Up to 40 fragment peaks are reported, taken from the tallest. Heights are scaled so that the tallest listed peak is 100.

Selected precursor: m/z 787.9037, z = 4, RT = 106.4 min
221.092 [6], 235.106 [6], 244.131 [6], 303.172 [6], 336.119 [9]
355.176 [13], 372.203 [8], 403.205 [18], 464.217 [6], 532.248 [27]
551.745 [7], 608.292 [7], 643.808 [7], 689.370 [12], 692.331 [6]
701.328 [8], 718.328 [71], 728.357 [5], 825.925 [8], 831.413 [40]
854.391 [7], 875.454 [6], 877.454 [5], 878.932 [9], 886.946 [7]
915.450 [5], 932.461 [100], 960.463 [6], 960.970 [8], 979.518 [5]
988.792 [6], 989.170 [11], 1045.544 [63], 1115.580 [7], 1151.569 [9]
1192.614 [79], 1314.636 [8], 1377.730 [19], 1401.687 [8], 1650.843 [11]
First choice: IAYGDGVDKHTELVSWK(+57.02)FITLWENNR - 90%
Calculated mass: 3147.5778 Da; Precursor error: +2.5 ppm; Bond coverage: 12 of 25; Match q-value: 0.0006; Stretches of unproven order: I1-K9, H10-E12, S15-W16, N24-R26
Ion assignments:
m/z 403.205: y3
m/z 532.248: y4
m/z 718.328: y5
m/z 831.413: y6
m/z 932.461: y7
m/z 1045.544: y8
m/z 1192.614: y9
m/z 1377.730: y10
m/z 689.370: y10^2
m/z 1650.843: y12
m/z 825.925: y12^2
m/z 875.454: y13^2
m/z 1115.580: y17^2
m/z 643.808: b12^2
m/z 221.092: YG internal
m/z 235.106: AY internal
m/z 244.131: DK internal
m/z 336.119: YGD internal
m/z 372.203: WK(+57.02) internal

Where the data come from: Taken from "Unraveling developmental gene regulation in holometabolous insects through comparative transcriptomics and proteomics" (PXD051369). The sample material stems from Bombyx mori. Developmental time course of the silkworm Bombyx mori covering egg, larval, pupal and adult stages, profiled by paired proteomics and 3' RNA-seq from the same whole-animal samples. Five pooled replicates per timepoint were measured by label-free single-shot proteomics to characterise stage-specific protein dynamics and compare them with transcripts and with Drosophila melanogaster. Sample details: material: whole animal; time: egg, freshly laid (white); stage: egg. Protease for the digest: trypsin. How were the spectra acquired? On Orbitrap Exploris 480, using HCD.